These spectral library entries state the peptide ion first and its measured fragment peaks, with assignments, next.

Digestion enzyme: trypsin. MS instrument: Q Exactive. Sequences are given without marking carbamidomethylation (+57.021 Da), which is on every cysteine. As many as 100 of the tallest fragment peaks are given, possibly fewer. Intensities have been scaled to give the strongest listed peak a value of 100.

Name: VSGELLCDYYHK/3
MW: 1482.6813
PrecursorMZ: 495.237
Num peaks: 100
101.072 5
102.056 34 E immonium
110.072 68 H immonium
114.092 9
116.071 6
120.081 100
129.066 4
129.103 18 y1-H2O
130.050 5
130.087 9 y1-NH3
133.043 7 C(cam) immonium
136.076 17 Y immonium
141.066 6
141.102 4
143.082 4
145.061 23
147.113 13 y1
156.077 21
159.077 8
159.113 70 a2
171.076 6
173.129 12
175.120 24
187.072 21
187.108 20 b2
189.088 7
197.129 6
199.072 5
199.181 11
201.124 7
207.113 3
212.104 11
213.088 2
215.140 10
217.082 4
219.150 28
227.176 5
230.115 3
233.126 9
235.108 7
237.136 3
240.098 5
243.134 10
248.150 5
256.093 4 int SGE-H2O
266.162 31 y2-H2O
271.177 3
273.136 4
274.103 51 int SGE
276.065 10
279.098 2
284.173 61 y2
286.104 2
288.203 5
300.156 9 int GEL
301.130 13
312.157 2
316.165 5
319.139 2
330.166 2
359.195 3
369.176 3
373.176 2 b4
383.241 5
387.189 11 int SGEL
389.148 6 int LCD
401.289 12
411.135 2
432.257 7
439.130 15 int CDY
447.237 9 y3
464.193 3 int YYH
493.282 6
530.330 21
547.286 6
610.301 10 y4
635.281 2
643.412 3
659.260 2
660.365 3
675.373 3
711.249 2
725.325 9 y5
730.445 20
739.249 5
746.379 5
788.471 2
861.409 5
867.349 2 y6-H2O
875.498 2
884.350 5
885.359 27 y6
962.455 2
969.540 14
998.451 12 y7
999.441 4
1049.482 10
1111.532 3 y8
1403.962 2
1458.903 2
Reliability: 0.99